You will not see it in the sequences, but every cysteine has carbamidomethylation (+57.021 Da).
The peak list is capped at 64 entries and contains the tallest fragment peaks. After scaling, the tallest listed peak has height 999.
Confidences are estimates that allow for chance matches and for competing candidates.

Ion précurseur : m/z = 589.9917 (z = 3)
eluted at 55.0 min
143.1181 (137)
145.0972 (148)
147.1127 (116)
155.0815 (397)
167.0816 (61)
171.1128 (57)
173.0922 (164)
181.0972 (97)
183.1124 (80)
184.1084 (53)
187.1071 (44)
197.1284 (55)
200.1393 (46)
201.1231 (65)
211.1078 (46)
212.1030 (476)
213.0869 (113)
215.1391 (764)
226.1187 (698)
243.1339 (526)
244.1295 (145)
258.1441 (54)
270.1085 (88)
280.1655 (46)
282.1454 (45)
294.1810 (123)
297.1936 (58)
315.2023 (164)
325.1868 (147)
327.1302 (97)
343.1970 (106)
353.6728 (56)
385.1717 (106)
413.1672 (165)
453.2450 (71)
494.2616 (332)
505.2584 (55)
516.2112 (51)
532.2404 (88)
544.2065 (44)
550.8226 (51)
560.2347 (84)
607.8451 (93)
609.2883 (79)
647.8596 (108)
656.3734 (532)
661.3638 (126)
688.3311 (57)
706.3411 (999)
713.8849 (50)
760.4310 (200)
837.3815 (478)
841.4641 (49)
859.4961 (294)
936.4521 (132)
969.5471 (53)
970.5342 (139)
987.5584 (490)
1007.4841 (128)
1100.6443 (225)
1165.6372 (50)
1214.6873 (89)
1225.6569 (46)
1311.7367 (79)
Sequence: LEVDPNIQVVRTQEK
Certainty: 99%
Modifications: none
Formula: C76H130N22O26
Monoisotopic mass: 1766.9527 Da
Precursor mass error: +0.3 ppm
Explained intensity: 42%
Source protein: Keratin, type II cytoskeletal 8 (KRT8, A0A5F5PVN6)
Location: 84-98
Neutral mass: 1766.953 Da
Residues whose order the peaks leave open: L1-E2, T12-E14
Annotated peaks: y1 at 147.1127, a2 at 215.1391, b2 at 243.1339, y4-H2O^2 at 244.1295, y2-H2O at 258.1441, internal PNI at 325.1868, internal DPN at 327.1302, internal PNIQ at 453.2450, y4 at 505.2584, y9^2 at 550.8226, y10^2 at 607.8451, y11-NH3^2 at 647.8596, y11^2 at 656.3734, y5 at 661.3638, y12^2 at 713.8849, y6 at 760.4310, y7 at 859.4961, y8-H2O at 969.5471, y8-NH3 at 970.5342, y8 at 987.5584, y9 at 1100.6443, y10 at 1214.6873, y11 at 1311.7367

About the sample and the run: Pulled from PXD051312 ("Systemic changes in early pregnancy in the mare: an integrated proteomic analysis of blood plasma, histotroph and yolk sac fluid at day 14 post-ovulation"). Organism(s): Equus caballus. Proteolysis was carried out with trypsin. Peptide fragmentation: HCD.